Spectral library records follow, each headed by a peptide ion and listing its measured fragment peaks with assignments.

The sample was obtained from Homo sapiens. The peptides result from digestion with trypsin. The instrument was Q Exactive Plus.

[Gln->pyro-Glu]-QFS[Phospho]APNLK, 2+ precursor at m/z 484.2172
120.081[53] [immonium F];
128.146[47];
147.113[88] [y1];
152.056[49];
212.103[290] [internal-PN];
213.962[53];
231.113[84] [a2];
245.643[56];
259.107[103] [b2];
260.197[127] [y2];
325.188[107] [internal-PNL];
328.129[137] [b3-H3PO4];
371.171[824];
374.239[62] [y3];
381.481[53];
471.292[999] [y4];
542.333[84] [y5]
Estimated probability: 99%